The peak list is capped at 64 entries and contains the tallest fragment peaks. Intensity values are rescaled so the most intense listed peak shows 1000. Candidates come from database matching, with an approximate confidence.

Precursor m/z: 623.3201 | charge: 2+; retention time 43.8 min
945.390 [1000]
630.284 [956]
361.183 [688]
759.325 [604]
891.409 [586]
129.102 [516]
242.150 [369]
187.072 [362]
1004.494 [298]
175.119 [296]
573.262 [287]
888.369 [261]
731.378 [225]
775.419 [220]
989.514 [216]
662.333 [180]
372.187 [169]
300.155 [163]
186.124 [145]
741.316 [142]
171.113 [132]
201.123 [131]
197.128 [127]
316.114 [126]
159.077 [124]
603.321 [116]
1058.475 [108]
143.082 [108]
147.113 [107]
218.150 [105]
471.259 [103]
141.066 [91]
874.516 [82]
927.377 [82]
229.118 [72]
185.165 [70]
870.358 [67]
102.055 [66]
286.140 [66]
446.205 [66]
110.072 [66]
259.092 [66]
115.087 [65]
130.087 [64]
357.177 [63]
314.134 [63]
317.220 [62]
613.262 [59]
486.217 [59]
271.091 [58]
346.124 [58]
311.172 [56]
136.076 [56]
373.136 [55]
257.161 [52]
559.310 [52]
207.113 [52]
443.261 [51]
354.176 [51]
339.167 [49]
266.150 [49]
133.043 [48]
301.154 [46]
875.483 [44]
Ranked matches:
  AAVIC(cam)QNTNVR, probability 0.99
Modified residues: carbamidomethylation on C5; Precursor error: -3.1 ppm; Backbone bonds with an ion: 6 of 10; Observed mass: 1244.626 Da; Order not fixed by the main ion series: N7-V10
Fragment annotation:
mz,ion
115.087,a2
133.043,Imm-C(cam)
143.082,b2
175.119,y1
242.150,b3
257.161,y2-NH3
446.205,y7++
603.321,y5
731.378,y6
891.409,y7
1004.494,y8

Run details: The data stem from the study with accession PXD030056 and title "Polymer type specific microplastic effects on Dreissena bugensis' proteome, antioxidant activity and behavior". Species of origin: Dreissena rostriformis bugensis. Experimental condition: material: digestive gland. The protease used was trypsin. Data acquired on Q Exactive HF-X.